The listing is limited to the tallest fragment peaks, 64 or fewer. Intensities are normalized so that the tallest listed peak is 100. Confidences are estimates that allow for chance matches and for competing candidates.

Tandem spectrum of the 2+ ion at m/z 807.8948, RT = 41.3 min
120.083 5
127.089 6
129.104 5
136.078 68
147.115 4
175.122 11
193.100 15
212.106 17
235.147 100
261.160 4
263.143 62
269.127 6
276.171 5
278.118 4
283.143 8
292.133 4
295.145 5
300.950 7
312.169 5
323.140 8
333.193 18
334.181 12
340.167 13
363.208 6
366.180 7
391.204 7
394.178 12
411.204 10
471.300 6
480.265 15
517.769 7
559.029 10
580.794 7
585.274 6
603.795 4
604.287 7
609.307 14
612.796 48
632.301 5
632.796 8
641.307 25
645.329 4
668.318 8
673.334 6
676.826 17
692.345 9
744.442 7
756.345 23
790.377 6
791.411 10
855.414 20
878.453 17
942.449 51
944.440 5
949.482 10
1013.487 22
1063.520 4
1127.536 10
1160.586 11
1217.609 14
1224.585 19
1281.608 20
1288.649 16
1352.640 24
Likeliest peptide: YVAGPNASVM[Oxidation]EFGTR - 0.99
Modifications: oxidation on M10
Elemental formula: C70H107N19O23S
Precursor mass error: +15.0 ppm
Share of listed intensity explained: 84%
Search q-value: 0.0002
Precursor neutral mass: 1613.775 Da
Annotation:
y1: 175.12
y2: 276.17
y3: 333.19
y4: 480.27
y5: 609.31
y6: 756.35
y7: 855.41
y8: 942.45
y9: 1013.49
y10: 1127.54
y11: 1224.59
y11++: 612.80
y12: 1281.61
y12++: 641.31
y13: 1352.64
y13++: 676.83
b2: 263.14
b3: 334.18
b4: 391.20
b7: 673.33
y6-CH4SO: 692.35
y7-CH4SO: 791.41
y8-CH4SO: 878.45
y9-CH4SO: 949.48
y11-CH4SO: 1160.59
y11-CH4SO++: 580.79
y11-H2O++: 603.80
y11-NH3++: 604.29
y12-CH4SO: 1217.61
y12-H2O++: 632.30
y12-NH3++: 632.80
y13-CH4SO: 1288.65
y13-NH3++: 668.32
b6-NH3: 585.27
a2: 235.15
a4: 363.21
int. PN: 212.11
int. GPN: 269.13
int. PNA: 283.14
int. AGPN: 340.17
imm F: 120.08
imm Y: 136.08

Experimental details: Sample details: material: bacterial cells; medium: meat simulation medium; time: exponential growth phase. Digestion enzyme: trypsin. Note that the data were acquired on Q Exactive HF-X with HCD fragmentation.